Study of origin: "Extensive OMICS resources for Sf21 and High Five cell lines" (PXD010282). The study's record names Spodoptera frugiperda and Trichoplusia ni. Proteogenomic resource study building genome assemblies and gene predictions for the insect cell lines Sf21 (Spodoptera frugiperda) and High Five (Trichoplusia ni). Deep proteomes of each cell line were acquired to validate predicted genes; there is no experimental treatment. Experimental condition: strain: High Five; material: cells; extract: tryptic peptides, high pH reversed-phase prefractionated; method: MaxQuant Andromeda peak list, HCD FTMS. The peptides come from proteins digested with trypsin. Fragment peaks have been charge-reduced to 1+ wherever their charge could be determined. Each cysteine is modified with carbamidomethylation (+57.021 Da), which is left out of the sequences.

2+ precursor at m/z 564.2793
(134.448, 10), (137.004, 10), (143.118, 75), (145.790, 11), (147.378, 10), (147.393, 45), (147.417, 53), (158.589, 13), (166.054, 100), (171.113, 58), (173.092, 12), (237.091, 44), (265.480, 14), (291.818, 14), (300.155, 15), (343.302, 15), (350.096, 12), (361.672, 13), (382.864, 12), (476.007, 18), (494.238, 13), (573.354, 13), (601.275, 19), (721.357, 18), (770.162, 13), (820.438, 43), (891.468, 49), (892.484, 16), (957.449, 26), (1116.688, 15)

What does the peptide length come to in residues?
It contains 11 residues.

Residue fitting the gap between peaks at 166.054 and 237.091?
That is a gap of 71.037, so it matches alanine (A) (residue mass 71.037).

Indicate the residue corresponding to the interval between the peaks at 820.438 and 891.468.
gap=71.030; residue=alanine (A); residue mass=71.037

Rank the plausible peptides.
AVEVQHGVAAM(+15.99)
Certainty: 99%

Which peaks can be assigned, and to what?
143.118 a2; 166.054 y1; 171.113 b2; 173.092 y2-CH4SO; 237.091 y2; 300.155 b3; 494.238 int. EVQH; 601.275 y6; 721.357 b7; 820.438 b8; 891.468 b9; 957.449 y9

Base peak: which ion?
The peak at m/z 166.054 belongs to y1, i.e. the last residue (M), charge 1+.

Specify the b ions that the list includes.
b2, b3, b7, b8 and b9.

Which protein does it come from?
Constitutive coactivator of PPAR-gamma-like protein 1 isoform X1 (LOC113502610, A0A7E5WH63, Trichoplusia ni), residues 377 to 387.

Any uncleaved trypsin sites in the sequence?
Missed sites: 0.